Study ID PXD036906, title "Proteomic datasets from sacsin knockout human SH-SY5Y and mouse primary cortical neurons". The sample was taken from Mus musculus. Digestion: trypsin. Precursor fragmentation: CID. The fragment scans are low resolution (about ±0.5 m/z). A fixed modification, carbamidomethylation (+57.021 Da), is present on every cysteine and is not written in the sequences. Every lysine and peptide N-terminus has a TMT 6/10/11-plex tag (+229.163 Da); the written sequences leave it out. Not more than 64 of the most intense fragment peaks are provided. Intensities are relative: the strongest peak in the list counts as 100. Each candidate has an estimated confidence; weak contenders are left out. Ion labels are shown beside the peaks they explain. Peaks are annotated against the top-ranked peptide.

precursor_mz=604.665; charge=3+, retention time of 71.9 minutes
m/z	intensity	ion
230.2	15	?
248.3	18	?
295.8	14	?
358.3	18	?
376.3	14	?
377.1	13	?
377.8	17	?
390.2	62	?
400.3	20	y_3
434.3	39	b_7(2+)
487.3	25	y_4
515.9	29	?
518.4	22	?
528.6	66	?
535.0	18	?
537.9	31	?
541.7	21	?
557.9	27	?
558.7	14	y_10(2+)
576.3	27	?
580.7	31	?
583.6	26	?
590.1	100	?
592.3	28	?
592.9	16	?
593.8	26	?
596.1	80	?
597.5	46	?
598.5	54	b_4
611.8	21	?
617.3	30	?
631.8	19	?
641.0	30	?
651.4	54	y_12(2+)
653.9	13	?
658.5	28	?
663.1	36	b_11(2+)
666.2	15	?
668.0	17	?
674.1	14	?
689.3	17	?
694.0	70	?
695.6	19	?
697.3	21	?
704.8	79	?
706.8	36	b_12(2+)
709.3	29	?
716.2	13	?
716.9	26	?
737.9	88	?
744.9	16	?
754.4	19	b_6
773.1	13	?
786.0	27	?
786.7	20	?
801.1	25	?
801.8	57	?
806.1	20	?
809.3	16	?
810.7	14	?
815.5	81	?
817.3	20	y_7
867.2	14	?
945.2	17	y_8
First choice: ALPSVGLQSDQSPQR (90%)
Modified residues: only the fixed ones
Molecular formula: C74[13C]4H131N22[15N]O26
Explained intensity: 17%
Backbone bonds with an ion: 8 of 14
Protein: Anion exchange protein 3 (Slc4a3, P16283)
Species: Mus musculus
Neutral mass: 1810.973 Da